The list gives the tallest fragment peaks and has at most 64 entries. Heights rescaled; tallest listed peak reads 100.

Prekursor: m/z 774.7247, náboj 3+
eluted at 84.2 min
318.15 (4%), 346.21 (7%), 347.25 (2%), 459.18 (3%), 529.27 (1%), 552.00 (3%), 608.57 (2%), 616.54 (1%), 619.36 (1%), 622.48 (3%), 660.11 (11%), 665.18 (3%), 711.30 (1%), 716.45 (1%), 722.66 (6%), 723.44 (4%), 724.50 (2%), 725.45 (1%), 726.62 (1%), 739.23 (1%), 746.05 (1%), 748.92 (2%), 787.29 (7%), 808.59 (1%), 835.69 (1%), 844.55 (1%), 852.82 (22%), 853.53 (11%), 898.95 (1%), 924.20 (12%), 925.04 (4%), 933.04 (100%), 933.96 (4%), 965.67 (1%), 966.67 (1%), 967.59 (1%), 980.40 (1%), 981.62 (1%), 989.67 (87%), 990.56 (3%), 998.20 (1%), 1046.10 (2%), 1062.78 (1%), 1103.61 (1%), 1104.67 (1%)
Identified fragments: 552.00 y9++ | 608.57 y10++ | 665.18 y11++ | 722.66 y12++ | 787.29 y13++ | 852.82 y14++ | 660.11 y16+++ | 346.21 b3 | 318.15 a3
Rank 1: (fo)-FGIIC(cam)MEDLIHEIYTVGKR
Reliability: 0.85
Modified residues: formylation on the N-terminus and carbamidomethylation on C5; Elemental formula: C104H164N26O30S2; Monoisotopic mass: 2321.1548 Da; Bond coverage: 7 of 18; Residues whose order the peaks leave open: F1-I3, I4-C5, H11-R19

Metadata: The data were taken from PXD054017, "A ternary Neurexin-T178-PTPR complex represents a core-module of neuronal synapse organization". Organisms in this study: Mus musculus and Rattus norvegicus. The sample: material: brain membrane fraction; treatment: affinity purification with anti-GBRG2; method: Orbitrap Elite, CID top10. Digest: trypsin. Frag. method: CID. Low-resolution MS/MS; allow 0.5 m/z on fragment masses.